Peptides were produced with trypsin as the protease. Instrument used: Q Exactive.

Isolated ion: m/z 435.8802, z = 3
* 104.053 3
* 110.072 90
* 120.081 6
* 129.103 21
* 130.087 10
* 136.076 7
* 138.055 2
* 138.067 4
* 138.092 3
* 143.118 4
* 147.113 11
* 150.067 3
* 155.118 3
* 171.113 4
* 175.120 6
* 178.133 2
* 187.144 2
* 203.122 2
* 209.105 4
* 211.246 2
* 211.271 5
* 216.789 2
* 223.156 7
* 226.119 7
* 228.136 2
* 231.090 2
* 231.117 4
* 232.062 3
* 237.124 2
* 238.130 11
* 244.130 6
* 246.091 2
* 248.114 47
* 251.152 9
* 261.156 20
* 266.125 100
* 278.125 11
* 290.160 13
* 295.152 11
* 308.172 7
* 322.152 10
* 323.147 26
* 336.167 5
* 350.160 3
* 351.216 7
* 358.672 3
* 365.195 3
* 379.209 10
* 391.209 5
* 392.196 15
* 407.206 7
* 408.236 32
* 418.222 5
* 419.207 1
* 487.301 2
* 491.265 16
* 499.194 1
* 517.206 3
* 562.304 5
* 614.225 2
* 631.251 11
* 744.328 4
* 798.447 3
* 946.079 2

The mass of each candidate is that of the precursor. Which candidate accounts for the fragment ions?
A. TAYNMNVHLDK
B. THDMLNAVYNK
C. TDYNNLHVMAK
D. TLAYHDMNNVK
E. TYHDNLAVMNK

Choice E (TYHDNLAVMNK).

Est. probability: 99%
Peak assignments:
ion	m/z
imm. M	104.053
imm. H	110.072
y1-H2O	129.103
y1-NH3	130.087
imm. Y	136.076
y1	147.113
a2	237.124
y2-NH3	244.130
y2	261.156
y3	392.196
y4	491.265
b4-H2O	499.194
b4	517.206
y5	562.304
b5-NH3	614.225
b5	631.251
b6	744.328